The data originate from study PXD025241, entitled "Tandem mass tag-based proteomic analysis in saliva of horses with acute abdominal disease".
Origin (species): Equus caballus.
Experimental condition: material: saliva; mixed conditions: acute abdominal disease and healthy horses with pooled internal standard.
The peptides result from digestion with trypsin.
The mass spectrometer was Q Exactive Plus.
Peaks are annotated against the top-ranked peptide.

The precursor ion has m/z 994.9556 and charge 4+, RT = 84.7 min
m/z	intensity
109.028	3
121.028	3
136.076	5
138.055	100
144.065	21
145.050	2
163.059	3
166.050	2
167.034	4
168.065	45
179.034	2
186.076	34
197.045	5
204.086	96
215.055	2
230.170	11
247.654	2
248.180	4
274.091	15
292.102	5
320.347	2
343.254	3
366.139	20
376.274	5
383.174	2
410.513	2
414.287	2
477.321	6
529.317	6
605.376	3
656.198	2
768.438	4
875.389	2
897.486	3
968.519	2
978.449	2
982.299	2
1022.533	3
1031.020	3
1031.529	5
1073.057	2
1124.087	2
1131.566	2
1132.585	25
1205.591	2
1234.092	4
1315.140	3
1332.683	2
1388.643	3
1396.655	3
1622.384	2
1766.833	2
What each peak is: 376.274 y1 | 477.321 y2 | 605.376 y3 | 768.438 y4 | 897.486 y5 | 968.519 y6 | 1131.566 y7 | 414.287 b2 | 529.317 b3 | 138.055 HexNAc fragment oxonium | 144.065 HexNAc fragment oxonium | 168.065 HexNAc-2H2O oxonium | 186.076 HexNAc-H2O oxonium | 204.086 HexNAc oxonium | 274.091 NeuAc-H2O oxonium | 292.102 NeuAc oxonium | 366.139 HexHexNAc oxonium | 1132.585 Y1²⁺ | 1315.140 Y3²⁺ | 136.076 Y immonium | 230.170 whole tag
First choice: (+229.16)-ALDN(+1913.68)SSLYAEYQTK(+229.16) isolated at M+2 [probable, 90%]
Chemical formula: C159[13C]8H266N24[15N]2O83 | Calculated mass: 3973.7602 Da | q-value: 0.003 | Neutral mass: 3975.793 Da (M+2 peak) | Order taken from the database: A1-L2, N4-L7